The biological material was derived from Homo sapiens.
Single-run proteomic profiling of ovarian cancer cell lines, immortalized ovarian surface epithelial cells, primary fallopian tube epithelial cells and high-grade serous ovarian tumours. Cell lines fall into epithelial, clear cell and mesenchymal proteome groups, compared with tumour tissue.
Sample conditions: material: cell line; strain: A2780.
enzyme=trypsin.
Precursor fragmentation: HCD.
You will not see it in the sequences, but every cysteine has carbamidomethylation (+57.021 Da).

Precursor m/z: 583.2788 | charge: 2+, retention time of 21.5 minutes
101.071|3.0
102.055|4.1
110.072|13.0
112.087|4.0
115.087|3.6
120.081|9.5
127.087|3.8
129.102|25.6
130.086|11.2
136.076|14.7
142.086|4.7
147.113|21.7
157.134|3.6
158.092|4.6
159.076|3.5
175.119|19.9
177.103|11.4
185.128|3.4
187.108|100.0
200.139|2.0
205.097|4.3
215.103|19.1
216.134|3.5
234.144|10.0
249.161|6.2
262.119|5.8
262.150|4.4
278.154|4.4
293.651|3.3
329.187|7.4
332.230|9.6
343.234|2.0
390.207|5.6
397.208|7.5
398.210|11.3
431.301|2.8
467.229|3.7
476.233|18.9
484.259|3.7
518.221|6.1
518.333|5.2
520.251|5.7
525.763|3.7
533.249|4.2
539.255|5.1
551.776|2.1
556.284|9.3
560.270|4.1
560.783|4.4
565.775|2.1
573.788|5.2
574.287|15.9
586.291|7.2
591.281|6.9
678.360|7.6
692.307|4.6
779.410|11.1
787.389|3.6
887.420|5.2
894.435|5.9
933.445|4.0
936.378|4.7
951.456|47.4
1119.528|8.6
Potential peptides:
1. DVGDTCSVGKK (0.99)
PTMs: only the fixed ones; Formula: C46H80N14O19S; Share of listed intensity explained: 51%; From protein: Lysine-rich nucleolar protein 1 (KNOP1, Q1ED39); Residues: 179-189; Taxon: Homo sapiens; Residues the ladder does not order: G9-K10
Fragment assignments: y1-H2O at 129.102, y1-NH3 at 130.086, y1 at 147.113, a2 at 187.108, b2 at 215.103, y3 at 332.230, y7 2+ at 390.207, y4 at 431.301, y9-H2O 2+ at 467.229, y9 2+ at 476.233, y5 at 518.333, y10 2+ at 525.763, y6 at 678.360, y7 at 779.410, y8 at 894.435, y9-H2O at 933.445, y9 at 951.456